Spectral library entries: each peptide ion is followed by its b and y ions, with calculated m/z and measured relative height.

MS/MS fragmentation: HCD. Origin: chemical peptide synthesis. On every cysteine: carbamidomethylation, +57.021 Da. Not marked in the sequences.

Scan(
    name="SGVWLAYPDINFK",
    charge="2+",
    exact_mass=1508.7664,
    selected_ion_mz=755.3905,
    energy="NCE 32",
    mz=np.array([145.061, 147.113, 244.129, 294.181, 408.224, 430.208, 521.308, 543.293, 614.330, 636.335, 733.388, 777.393, 896.451, 967.488, 1080.572, 1266.652]),
    rel_int=np.array([0.02, 0.04, 0.19, 0.08, 0.29, 0.34, 0.25, 0.17, 0.11, 0.06, 1.00, 0.04, 0.52, 0.73, 0.32, 0.08]),
    ion=["b2", "y1", "b3", "y2", "y3", "b4", "y4", "b5", "b6", "y5", "y6", "b7", "y7", "y8", "y9", "y10"]
)

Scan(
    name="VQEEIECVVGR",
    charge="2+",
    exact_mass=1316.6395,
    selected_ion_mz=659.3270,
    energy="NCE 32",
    mz=np.array([175.119, 228.134, 232.140, 331.209, 357.177, 430.277, 486.219, 590.308, 719.350, 832.435, 961.477, 1090.520, 1218.578]),
    rel_int=np.array([0.05, 0.46, 0.18, 0.12, 0.11, 0.07, 0.06, 0.27, 0.45, 0.34, 0.34, 1.00, 0.03]),
    ion=["y1", "b2", "y2", "y3", "b3", "y4", "b4", "y5", "y6", "y7", "y8", "y9", "y10"]
)

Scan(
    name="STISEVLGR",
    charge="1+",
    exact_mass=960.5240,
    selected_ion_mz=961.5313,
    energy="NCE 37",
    mz=np.array([175.119, 189.087, 232.140, 302.171, 345.224, 389.203, 444.293, 518.246, 573.336, 617.314, 660.367, 730.398, 773.452, 874.499]),
    rel_int=np.array([1.00, 0.43, 0.38, 0.31, 0.34, 0.43, 0.93, 0.47, 0.16, 0.24, 0.16, 0.02, 0.11, 0.04]),
    ion=["y1", "b2", "y2", "b3", "y3", "b4", "y4", "b5", "y5", "b6", "y6", "b7", "y7", "y8"]
)

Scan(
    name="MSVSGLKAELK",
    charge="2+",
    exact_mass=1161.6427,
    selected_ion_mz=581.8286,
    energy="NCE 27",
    mz=np.array([147.113, 219.080, 260.197, 318.148, 379.742, 389.239, 405.180, 423.258, 452.234, 460.277, 462.202, 472.792, 516.308, 575.286, 588.372, 701.456, 703.381, 758.477, 774.418, 845.509, 903.460, 944.578, 1016.544, 1031.609]),
    rel_int=np.array([0.39, 0.54, 0.91, 0.14, 0.02, 0.04, 0.12, 0.35, 0.02, 0.17, 0.02, 0.93, 0.91, 0.06, 0.20, 0.10, 0.05, 0.42, 0.05, 1.00, 0.53, 0.32, 0.19, 0.27]),
    ion=["y1", "b2", "y2", "b3", "y7^2+", "y3", "b4", "y8^2+", "b9^2+", "y4", "b5", "y9^2+", "y10^2+", "b6", "y5", "y6", "b7", "y7", "b8", "y8", "b9", "y9", "b10", "y10"]
)

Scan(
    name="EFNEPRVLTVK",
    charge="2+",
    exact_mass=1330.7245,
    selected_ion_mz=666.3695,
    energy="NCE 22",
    mz=np.array([147.113, 246.181, 277.118, 347.229, 391.161, 406.771, 460.313, 520.204, 528.314, 543.783, 559.381, 593.317, 601.848, 812.535, 941.578, 985.510, 1055.621, 1086.558, 1185.626]),
    rel_int=np.array([0.97, 0.50, 0.16, 0.36, 0.17, 0.15, 0.05, 0.38, 0.41, 0.18, 0.04, 0.22, 0.90, 0.98, 0.16, 0.26, 0.28, 0.65, 1.00]),
    ion=["y1", "y2", "b2", "y3", "b3", "y7^2+", "y4", "b4", "y9^2+", "b9^2+", "y5", "b10^2+", "y10^2+", "y7", "y8", "b8", "y9", "b9", "b10"]
)

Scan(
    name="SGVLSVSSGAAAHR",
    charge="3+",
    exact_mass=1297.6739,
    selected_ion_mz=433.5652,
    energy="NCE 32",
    mz=np.array([145.061, 175.119, 227.630, 244.129, 263.148, 291.659, 312.178, 335.175, 357.213, 378.691, 383.215, 428.225, 444.245, 454.252, 471.741, 525.289, 528.283, 582.311, 669.343, 756.375, 855.443, 942.475]),
    rel_int=np.array([0.12, 0.20, 0.03, 0.36, 0.03, 0.07, 0.10, 0.10, 0.03, 0.26, 0.18, 0.10, 0.02, 0.29, 0.14, 0.14, 0.07, 0.40, 0.41, 1.00, 0.12, 0.12]),
    ion=["b2", "y1", "y4^2+", "b3", "y5^2+", "y6^2+", "y2", "y7^2+", "b4", "y8^2+", "y3", "y9^2+", "b5", "y4", "y10^2+", "y5", "y11^2+", "y6", "y7", "y8", "y9", "y10"]
)

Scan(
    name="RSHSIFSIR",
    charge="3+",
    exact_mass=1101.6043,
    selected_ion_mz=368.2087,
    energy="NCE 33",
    mz=np.array([175.119, 191.103, 234.619, 244.140, 288.203, 291.161, 375.235, 381.199, 468.231, 522.303, 581.315, 635.388, 722.420]),
    rel_int=np.array([0.27, 0.25, 0.22, 0.10, 0.07, 0.02, 0.41, 0.42, 0.35, 1.00, 0.05, 0.14, 0.08]),
    ion=["y1", "b3^2+", "b4^2+", "b2", "y2", "b5^2+", "y3", "b3", "b4", "y4", "b5", "y5", "y6"]
)

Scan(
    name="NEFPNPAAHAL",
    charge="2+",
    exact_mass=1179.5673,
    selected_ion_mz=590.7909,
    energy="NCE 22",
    mz=np.array([132.102, 244.093, 340.198, 391.161, 395.714, 411.235, 469.248, 489.725, 525.244, 533.769, 579.325, 602.257, 693.368, 790.421, 937.489, 1049.480]),
    rel_int=np.array([0.03, 0.43, 0.03, 0.49, 0.13, 0.02, 0.27, 0.01, 0.10, 0.01, 0.10, 0.02, 0.04, 1.00, 0.32, 0.03]),
    ion=["y1", "b2", "y3", "b3", "y8^2+", "y4", "y9^2+", "b9^2+", "b10^2+", "y10^2+", "y6", "b5", "y7", "y8", "y9", "b10"]
)

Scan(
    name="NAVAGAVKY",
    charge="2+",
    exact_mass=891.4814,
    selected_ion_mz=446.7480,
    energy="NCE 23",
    mz=np.array([182.081, 186.087, 285.156, 304.674, 310.176, 354.208, 356.193, 389.727, 409.245, 480.282, 484.251, 537.303, 583.320, 608.340, 707.409, 711.415, 778.446]),
    rel_int=np.array([0.11, 0.42, 0.53, 0.01, 0.13, 0.05, 0.08, 0.01, 0.03, 0.03, 0.05, 0.31, 0.07, 1.00, 0.65, 0.02, 0.05]),
    ion=["y1", "b2", "b3", "y6^2+", "y2", "y7^2+", "b4", "y8^2+", "y3", "y4", "b6", "y5", "b7", "y6", "y7", "b8", "y8"]
)

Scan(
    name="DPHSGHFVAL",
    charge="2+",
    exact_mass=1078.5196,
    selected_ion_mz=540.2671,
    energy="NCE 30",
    mz=np.array([132.102, 203.139, 213.087, 302.207, 316.133, 350.146, 389.667, 434.227, 439.201, 449.276, 474.720, 482.754, 586.335, 631.258, 643.356, 730.388, 778.327, 867.447, 877.395, 948.432]),
    rel_int=np.array([0.13, 0.36, 0.04, 0.05, 0.15, 0.07, 1.00, 0.32, 0.60, 0.01, 0.32, 0.50, 0.02, 0.30, 0.02, 0.09, 0.18, 0.06, 0.08, 0.01]),
    ion=["y1", "y2", "b2", "y3", "b6^2+", "b3", "b7^2+", "y8^2+", "b8^2+", "y4", "b9^2+", "y9^2+", "y5", "b6", "y6", "y7", "b7", "y8", "b8", "b9"]
)

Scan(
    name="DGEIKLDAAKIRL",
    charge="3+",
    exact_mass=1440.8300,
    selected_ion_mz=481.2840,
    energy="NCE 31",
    mz=np.array([173.056, 265.195, 288.203, 300.713, 302.098, 336.232, 393.745, 401.287, 415.182, 450.287, 514.335, 529.382, 570.877, 600.419, 635.398, 656.361, 663.909, 671.456, 771.388, 786.483, 842.425, 899.567, 913.463]),
    rel_int=np.array([0.25, 0.19, 0.12, 0.19, 0.50, 0.78, 0.12, 0.59, 0.06, 0.31, 1.00, 0.50, 0.75, 0.22, 0.16, 0.12, 0.16, 0.16, 0.25, 0.22, 0.12, 0.25, 0.03]),
    ion=["b2", "y4^2+", "y2", "y5^2+", "b3", "y6^2+", "y7^2+", "y3", "b4", "y8^2+", "y9^2+", "y4", "y10^2+", "y5", "y11^2+", "b6", "y12^2+", "y6", "b7", "y7", "b8", "y8", "b9"]
)